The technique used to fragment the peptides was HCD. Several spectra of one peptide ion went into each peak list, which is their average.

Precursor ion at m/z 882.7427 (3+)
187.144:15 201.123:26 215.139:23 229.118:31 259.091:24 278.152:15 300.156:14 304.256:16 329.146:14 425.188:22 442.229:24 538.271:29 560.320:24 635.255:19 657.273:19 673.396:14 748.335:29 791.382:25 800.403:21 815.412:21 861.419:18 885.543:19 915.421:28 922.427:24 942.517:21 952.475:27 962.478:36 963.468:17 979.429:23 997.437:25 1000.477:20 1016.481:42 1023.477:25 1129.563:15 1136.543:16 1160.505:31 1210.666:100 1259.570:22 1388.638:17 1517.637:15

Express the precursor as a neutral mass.
First m/z − 1.00728, then × 3: 2645.206 Da.

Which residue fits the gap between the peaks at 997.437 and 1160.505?
Gap of 163.068 observed, consistent with residue mass 163.063 for tyrosine (Y).

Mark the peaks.
278.15 is y2 +MK; 425.19 is y3 +M[Oxidation]; 538.27 is y4 +L; 800.40 is y6 +YV; 915.42 is y7 +D; 1016.48 is y8 +T; 1129.56 is y9 +I; 997.44 is b9; 1160.51 is b10 +Y; 1259.57 is b11 +V; 1517.64 is b13 +EE; 952.48 is y8-CH4SO; 979.43 is b9-H2O; 861.42 is precursor-CH4SO 3+

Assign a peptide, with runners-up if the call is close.
VMELHNDGTYVEEITDYVLM[Oxidation]MK [0.85] / VMELHNDGTYVEEITDYVLMM[Oxidation]K [0.10]
The fragments leave the site open.